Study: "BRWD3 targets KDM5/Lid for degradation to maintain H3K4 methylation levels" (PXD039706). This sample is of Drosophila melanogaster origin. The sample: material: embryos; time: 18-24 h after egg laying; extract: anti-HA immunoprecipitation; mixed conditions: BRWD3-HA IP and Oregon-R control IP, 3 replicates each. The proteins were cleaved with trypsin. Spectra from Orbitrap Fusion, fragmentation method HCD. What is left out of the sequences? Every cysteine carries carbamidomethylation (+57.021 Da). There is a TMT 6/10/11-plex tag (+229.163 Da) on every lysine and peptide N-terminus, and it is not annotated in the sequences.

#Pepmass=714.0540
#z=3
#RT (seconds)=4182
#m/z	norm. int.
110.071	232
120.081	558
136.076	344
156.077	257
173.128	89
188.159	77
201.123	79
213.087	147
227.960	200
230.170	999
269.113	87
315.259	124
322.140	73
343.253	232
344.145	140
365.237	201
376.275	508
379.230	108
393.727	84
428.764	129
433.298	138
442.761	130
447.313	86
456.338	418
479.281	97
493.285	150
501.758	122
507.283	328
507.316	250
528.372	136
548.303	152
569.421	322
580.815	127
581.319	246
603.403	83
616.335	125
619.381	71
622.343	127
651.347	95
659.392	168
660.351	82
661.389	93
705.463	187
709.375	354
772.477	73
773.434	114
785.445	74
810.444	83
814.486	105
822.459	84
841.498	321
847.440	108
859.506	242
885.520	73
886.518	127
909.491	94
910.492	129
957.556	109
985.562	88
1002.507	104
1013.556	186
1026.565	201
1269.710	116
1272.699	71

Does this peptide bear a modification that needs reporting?
Nope.

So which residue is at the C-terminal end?
Lysine, symbol K.

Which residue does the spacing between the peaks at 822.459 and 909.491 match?
Difference 87.032, in line with serine (S) (residue mass 87.032).

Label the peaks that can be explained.
376.275 [y(1) +K] | 507.316 [y(2) +M] | 622.343 [y(3) +D] | 709.375 [y(4) +S] | 822.459 [y(5) +L] | 909.491 [y(6) +S] | 785.445 [b(5)] | 442.761 [b(6)++ +V] | 1013.556 [b(7) +E] | 507.283 [b(7)++] | 580.815 [b(8)++ +F] | 616.335 [b(9)++ +A] | 985.562 [a(7)] | 120.081 [imm(F)] | 230.170 [cleaved tag]

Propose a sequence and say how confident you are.
RNEGVVEFASLSDMK - 99%

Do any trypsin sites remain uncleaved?
After R1; 1 in total.

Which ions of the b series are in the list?
b5, b6, b7, b8 and b9.

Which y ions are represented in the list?
y1, y2, y3, y4, y5 and y6.

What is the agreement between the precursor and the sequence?
m/z calculated: 714.0539. Resulting error: +0.1 ppm.